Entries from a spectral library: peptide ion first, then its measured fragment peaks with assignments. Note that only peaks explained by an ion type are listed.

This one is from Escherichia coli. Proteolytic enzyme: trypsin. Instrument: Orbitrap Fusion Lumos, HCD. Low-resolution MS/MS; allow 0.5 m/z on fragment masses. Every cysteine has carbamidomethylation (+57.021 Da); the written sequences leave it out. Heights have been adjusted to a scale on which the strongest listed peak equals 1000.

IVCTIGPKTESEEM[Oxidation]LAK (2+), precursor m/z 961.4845
1053.43 / 225 [y9]
855.62 / 481 [y15²⁺]
626.43 / 213 [b6-H2O]
607.27 / 277 [y5]
474.23 / 449 [b4]
460.27 / 224 [y4-H2O]
457.15 / 310 [b4-H2O+i]
456.17 / 734 [b4-H2O]
373.19 / 502 [b3]
331.19 / 590 [y3]
218.21 / 734 [y2]
213.18 / 727 [b2]
185.19 / 1000 [a2]
147.09 / 672 [y1]
129.13 / 850 [y1-H2O]
Estimated confidence: 99%

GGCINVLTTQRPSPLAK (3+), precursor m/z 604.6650
1212.66 / 237 [y11+i]
1211.69 / 316 [y11]
1099.59 / 279 [y10+i]
1098.62 / 528 [y10]
997.53 / 258 [y9]
769.51 / 421 [y14²⁺]
713.07 / 668 [y13²⁺]
656.35 / 218 [y12²⁺]
612.32 / 202 [y6]
549.98 / 413 [y10²⁺]
499.29 / 241 [y9²⁺]
485.23 / 209 [b5-NH3]
428.27 / 214 [y4]
388.18 / 272 [b4]
275.13 / 898 [b3]
258.18 / 660 [y5²⁺]
218.20 / 463 [y2]
201.15 / 246 [y2-NH3]
147.12 / 511 [y1]
129.12 / 1000 [y1-H2O]
115.07 / 181 [b2]
Estimated confidence: 99%

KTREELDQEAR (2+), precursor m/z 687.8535
1200.61 / 63 [b10]
1130.48 / 133 [b9+i]
1129.50 / 272 [b9]
989.33 / 124 [y8]
873.46 / 231 [b7+i]
872.41 / 503 [b7]
860.46 / 73 [y7]
731.36 / 118 [y6]
679.19 / 1000 [prec-H2O²⁺]
644.42 / 99 [b5]
618.35 / 68 [y5]
600.26 / 79 [y5-H2O]
573.30 / 105 [y9²⁺]
515.27 / 62 [b4]
504.26 / 143 [y4+i]
503.30 / 578 [y4]
487.28 / 192 [a4]
486.24 / 140 [y4-NH3 or y8-H2O²⁺]
386.22 / 98 [b3]
246.11 / 564 [y2]
229.13 / 77 [y2-NH3]
202.19 / 120 [a2]
175.11 / 477 [y1]
157.16 / 81 [y1-H2O]
Estimated confidence: 99%

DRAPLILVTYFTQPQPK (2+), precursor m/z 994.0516
1142.63 / 109 [b10]
979.59 / 122 [b9]
961.59 / 108 [b9-H2O]
879.61 / 91 [b8+i]
878.56 / 178 [b8]
827.53 / 153 [y7-H2O]
779.45 / 179 [b7]
666.43 / 156 [b6]
580.35 / 116 [y5-NH3]
553.36 / 89 [b5]
470.30 / 120 [y4+i]
469.35 / 338 [y4]
372.25 / 111 [y3]
355.26 / 144 [y3-NH3]
354.21 / 93 [y3-H2O]
343.27 / 114 [b3]
315.24 / 95 [a3]
272.31 / 113 [b2]
255.18 / 112 [b2-NH3]
244.28 / 1000 [y2 or a2]
226.31 / 530 [y2-H2O or y4-H2O²⁺]
147.21 / 184 [y1]
136.21 / 428 [imm Y]
129.27 / 518 [y1-H2O]
120.20 / 165 [imm F]
Estimated confidence: 99%

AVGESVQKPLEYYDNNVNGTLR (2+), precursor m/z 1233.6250
887.50 / 845 [y8]
773.42 / 210 [y7]
659.37 / 212 [y6]
560.28 / 365 [y5]
525.21 / 432 [b6-H2O]
515.29 / 345 [a6]
447.30 / 322 [y4+i]
446.32 / 1000 [y4]
444.24 / 367 [b5]
426.30 / 342 [b5-H2O]
357.21 / 356 [b4]
339.22 / 477 [b4-H2O]
329.18 / 307 [a4]
228.23 / 640 [b3]
175.17 / 754 [y1]
171.14 / 317 [b2]
143.23 / 278 [a2]
Estimated confidence: 90%